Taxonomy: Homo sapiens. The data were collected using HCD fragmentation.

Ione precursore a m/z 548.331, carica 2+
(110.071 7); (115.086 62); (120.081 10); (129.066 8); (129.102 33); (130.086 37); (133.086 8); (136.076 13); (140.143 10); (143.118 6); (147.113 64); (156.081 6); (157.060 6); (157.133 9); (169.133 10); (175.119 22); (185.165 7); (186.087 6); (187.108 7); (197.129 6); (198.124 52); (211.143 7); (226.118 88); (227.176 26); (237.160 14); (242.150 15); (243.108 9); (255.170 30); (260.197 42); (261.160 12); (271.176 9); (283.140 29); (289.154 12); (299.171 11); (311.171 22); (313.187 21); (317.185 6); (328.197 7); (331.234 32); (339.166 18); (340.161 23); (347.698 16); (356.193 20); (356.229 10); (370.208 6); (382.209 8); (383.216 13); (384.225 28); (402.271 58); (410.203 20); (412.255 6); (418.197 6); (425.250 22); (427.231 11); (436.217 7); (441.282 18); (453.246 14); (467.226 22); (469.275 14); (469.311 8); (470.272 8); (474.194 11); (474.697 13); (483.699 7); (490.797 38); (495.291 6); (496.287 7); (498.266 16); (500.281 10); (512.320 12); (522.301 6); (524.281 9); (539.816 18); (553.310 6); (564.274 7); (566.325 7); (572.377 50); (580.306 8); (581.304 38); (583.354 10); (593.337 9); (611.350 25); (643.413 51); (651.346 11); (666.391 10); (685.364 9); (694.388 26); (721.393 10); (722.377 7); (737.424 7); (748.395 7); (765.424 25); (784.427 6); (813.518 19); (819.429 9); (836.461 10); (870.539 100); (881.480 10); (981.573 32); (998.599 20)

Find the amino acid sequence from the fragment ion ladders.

Precursor m/z 548.331, charge 2+, neutral mass 1094.647 Da.

y ladder, starting at 19.018 for water plus a proton, read from the C-terminus:
y1 147.113: +128.095 = K
y2 260.197: +113.084 = L/I
y3 331.234: +71.037 = A
y4 402.271: +71.037 = A
y6 572.377: +170.106 = a mass that would fit A + V, or G + L/I
y7 643.413: +71.036 = A
y9 813.518: +170.105 = a mass that would fit A + V, or G + L/I
y10 870.539: +57.021 = G
y11 998.599: +128.060 = Q
From the final y ion to the whole peptide (MH+): 97.06 = P

From a start of one proton (1.007), the b ions read from the N-terminal end:
b2 226.118: +225.111 = a mass that would fit P + Q
b3 283.140: +57.022 = G
b4 340.161: +57.021 = G
b5 453.246: +113.085 = L/I
b6 524.281: +71.035 = A
b7 581.304: +57.023 = G
b8 694.388: +113.084 = L/I
b9 765.424: +71.036 = A
b10 836.461: +71.037 = A
Last b -> MH+ - H2O (whole peptide): 241.18 = a mass that would fit K + L/I

We match the spectrum to PQGGLAGIAAIK, calculated mass 1094.645 Da. Caveat: nothing in these steps tells L from I.

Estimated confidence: very high
Fragment annotation: y10 at 870.539 | b2 at 226.118 | y1 at 147.113 | y4 at 402.271 | a2 at 198.124 | y7 at 643.413 | y6 at 572.377 | y2 at 260.197 | b7 at 581.304 | y1-NH3 at 130.086 | y1-H2O at 129.102 | y11-NH3 at 981.573 | y3 at 331.234 | b3 at 283.140 | b8 at 694.388 | b9 at 765.424 | b4 at 340.161 | a5 at 425.250 | int AGIA at 313.187 | int QGGL at 356.193 | y11 at 998.599 | y9 at 813.518 | precursor-NH3++ at 539.816 | int GLA at 242.150 | b5 at 453.246 | int GGLA at 299.171 | b10 at 836.461 | a8 at 666.391 | b6 at 524.281 | int QGG at 243.108 | b10-NH3 at 819.429 | int AG at 129.066 | a6 at 496.287 | b7-NH3 at 564.274 | b5-NH3 at 436.217 | b9-NH3 at 748.395 | int QG at 186.087 | a7 at 553.310